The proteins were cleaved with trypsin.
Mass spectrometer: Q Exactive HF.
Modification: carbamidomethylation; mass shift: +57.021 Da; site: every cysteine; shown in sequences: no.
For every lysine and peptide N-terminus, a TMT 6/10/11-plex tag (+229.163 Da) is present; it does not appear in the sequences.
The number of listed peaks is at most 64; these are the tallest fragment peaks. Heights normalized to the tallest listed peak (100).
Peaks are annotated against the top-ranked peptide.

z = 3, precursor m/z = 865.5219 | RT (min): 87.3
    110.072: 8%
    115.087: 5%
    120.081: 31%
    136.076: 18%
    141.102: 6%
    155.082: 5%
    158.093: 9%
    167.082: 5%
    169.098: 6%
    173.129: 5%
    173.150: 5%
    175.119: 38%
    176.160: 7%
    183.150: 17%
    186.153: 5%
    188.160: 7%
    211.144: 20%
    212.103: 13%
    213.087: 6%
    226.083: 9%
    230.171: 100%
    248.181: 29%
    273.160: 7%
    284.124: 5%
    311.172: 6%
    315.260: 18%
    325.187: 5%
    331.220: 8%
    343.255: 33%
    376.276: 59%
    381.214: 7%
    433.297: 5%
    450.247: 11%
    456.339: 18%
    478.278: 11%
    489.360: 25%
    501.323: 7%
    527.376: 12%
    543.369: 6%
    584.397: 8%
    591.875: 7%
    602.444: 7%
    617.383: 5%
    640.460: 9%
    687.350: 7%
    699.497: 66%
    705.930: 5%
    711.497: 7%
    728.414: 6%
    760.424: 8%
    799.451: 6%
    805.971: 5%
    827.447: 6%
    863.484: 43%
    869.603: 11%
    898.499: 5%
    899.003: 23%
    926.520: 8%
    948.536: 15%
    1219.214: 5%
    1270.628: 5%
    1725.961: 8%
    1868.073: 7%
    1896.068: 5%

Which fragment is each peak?
mz,ion
183.15,int(PL-CO)
211.14,int(PL)
230.17,cleaved tag
315.26,a1
343.26,b1
376.28,y1
456.34,b2
489.36,y2
527.38,b3
591.88,b9++
602.44,y3
640.46,b4
699.50,y4
705.93,b11++
711.50,b5
805.97,b13++
863.48,b14++
869.60,y6
899.00,b15++
948.54,b16++
1725.96,b14
1868.07,a16
1896.07,b16

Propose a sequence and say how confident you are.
{"LIALASLRDVEAEDAVPLIK": "confident"}

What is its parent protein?
PBS lyase HEAT-like repeat (Synpcc7942_1721, Q31MG8), residues 22 to 41.

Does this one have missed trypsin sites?
Yes: after R8 (1 in all).

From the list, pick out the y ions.
y1, y2, y3, y4 and y6.

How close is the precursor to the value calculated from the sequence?
The calculated value is m/z 865.5226, and the resulting error is -0.8 ppm.